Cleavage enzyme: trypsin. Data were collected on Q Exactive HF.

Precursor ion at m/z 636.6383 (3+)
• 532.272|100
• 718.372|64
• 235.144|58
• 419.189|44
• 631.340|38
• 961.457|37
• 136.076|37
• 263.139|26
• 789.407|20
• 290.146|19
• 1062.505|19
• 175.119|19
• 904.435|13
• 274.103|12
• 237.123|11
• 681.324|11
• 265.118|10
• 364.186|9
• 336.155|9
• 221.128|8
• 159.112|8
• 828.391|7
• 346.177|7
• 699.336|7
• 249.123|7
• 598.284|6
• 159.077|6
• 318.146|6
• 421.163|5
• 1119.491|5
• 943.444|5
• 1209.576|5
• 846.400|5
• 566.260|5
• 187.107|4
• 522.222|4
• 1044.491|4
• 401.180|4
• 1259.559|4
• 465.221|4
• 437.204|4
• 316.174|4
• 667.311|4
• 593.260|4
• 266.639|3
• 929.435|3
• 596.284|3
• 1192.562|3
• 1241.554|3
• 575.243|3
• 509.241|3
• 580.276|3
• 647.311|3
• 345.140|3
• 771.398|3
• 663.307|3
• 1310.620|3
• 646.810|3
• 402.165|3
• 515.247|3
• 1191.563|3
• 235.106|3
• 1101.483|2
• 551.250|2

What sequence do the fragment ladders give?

The precursor's neutral mass is 1906.893 Da, given m/z 636.6383 and charge 3+.

The y series is read from the C-terminus and starts from water plus a proton (19.018):
y1 175.119: +156.101 = R
y2 290.146: +115.027 = D
y3 419.189: +129.043 = E
y4 532.272: +113.083 = L/I
y5 631.340: +99.068 = V
y6 718.372: +87.032 = S
y7 789.407: +71.035 = A
y8 904.435: +115.028 = D
y9 961.457: +57.022 = G
y10 1062.505: +101.048 = T
y11 1209.576: +147.071 = F
y12 1310.620: +101.044 = T
What is left from the last y ion to MH+: 597.28 = a stretch of undetermined residues

b series (read from the N-terminus; start 1.007, a proton):
b2 263.139: +262.132 = a gap that could be V + Y
b3 364.186: +101.047 = T
b5 598.284: +234.098 = a gap that could be A + Y, or F + S, or H + P
b6 699.336: +101.052 = T
b7 846.400: +147.064 = F
b ion 1119.491: +273.091 = a stretch of undetermined residues

Reading, N- to C-terminus: (262.132 Da)T(234.098 Da)TFTGDASVLEDR (unresolved stretches are given as masses). L stands for leucine or isoleucine, which have the same mass.

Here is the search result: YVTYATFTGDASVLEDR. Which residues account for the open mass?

The gap of 262.132 is YV, calculated 262.132.
The gap of 234.098 is YA, calculated 234.100.
Its calculated mass is 1906.895 Da, and the precursor gives 1906.893.

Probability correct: 99%
Fragment ions: 175.119: y1, 290.146: y2, 419.189: y3, 532.272: y4, 266.639: y4^2, 631.340: y5, 316.174: y5^2, 718.372: y6, 789.407: y7, 904.435: y8, 961.457: y9, 1062.505: y10, 1209.576: y11, 1310.620: y12, 263.139: b2, 364.186: b3, 598.284: b5, 699.336: b6, 846.400: b7, 1119.491: b10, 401.180: y3-H2O, 402.165: y3-NH3, 515.247: y4-NH3, 771.398: y7-H2O, 943.444: y9-H2O, 1044.491: y10-H2O, 1191.563: y11-H2O, 596.284: y11-H2O^2, 646.810: y12-H2O^2, 346.177: b3-H2O, 509.241: b4-H2O, 580.276: b5-H2O, 681.324: b6-H2O, 828.391: b7-H2O, 929.435: b8-H2O, 1101.483: b10-H2O, 1259.559: b12-H2O, 235.144: a2, 159.077: int. TG, 159.112: int. SV-CO, 187.107: int. SV, 221.128: int. TF-CO, 235.106: int. YA, 237.123: int. TY-CO, 249.123: int. TF, 265.118: int. TY, 274.103: int. TGD, 318.146: int. TYA-H2O, 336.155: int. TYA, 345.140: int. TGDA, 437.204: int. TYAT, 136.076: immonium Y, 647.311: y12-H2O^2+i, 1192.562: y11-H2O+i